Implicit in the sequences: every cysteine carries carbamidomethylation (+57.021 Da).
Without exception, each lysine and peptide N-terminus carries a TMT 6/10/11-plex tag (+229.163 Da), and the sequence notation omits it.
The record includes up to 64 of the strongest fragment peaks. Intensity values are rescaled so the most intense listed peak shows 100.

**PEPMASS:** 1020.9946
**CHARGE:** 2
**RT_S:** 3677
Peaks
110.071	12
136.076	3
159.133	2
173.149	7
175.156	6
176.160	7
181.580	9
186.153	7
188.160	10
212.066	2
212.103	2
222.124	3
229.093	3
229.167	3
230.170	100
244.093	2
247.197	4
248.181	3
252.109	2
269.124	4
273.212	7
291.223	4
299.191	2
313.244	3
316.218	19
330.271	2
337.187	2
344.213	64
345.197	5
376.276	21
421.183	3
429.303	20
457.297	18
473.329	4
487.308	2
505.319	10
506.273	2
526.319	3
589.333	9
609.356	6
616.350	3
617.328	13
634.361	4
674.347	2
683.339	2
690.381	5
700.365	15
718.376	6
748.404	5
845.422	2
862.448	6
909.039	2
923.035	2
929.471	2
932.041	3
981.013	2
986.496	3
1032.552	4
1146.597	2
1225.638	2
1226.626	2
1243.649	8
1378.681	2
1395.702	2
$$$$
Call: NICT[Phospho]PNGINNEEK
ID confidence: 0.99
Modified residues: phosphorylation on T4 | Elemental formula: C76[13C]8H140N21[15N]2O31PS | Calculated monoisotopic mass: 2039.9753 Da | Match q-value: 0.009 | Source protein: CST complex subunit STN1 (PF3D7_1132300, Q8II42) | Protein's organism: Plasmodium falciparum | Measured neutral mass: 2039.975 Da | Residues whose order the peaks leave open: G7-I8
Ions assigned:
y1	376.276
y2	505.319
y3	634.361
y4	748.404
y5	862.448
y7	1032.552
y8	1146.597
y9	1243.649
b1	344.213
b2	457.297
b3	617.328
y2-H2O	487.308
y3-H2O	616.350
y5-NH3	845.422
y9-H2O	1225.638
y9-NH3	1226.626
b4-H3PO4	700.365
a1	316.218
a2	429.303
a3	589.333
int. PN	212.103
int. NN	229.093
int. NE	244.093
int. PNG	269.124
whole tag	230.170

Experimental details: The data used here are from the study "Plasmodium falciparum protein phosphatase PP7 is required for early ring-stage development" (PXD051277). Sample origin: Plasmodium falciparum 3D7. Protease used: trypsin. The spectra come from Orbitrap Eclipse, and fragmentation was by HCD.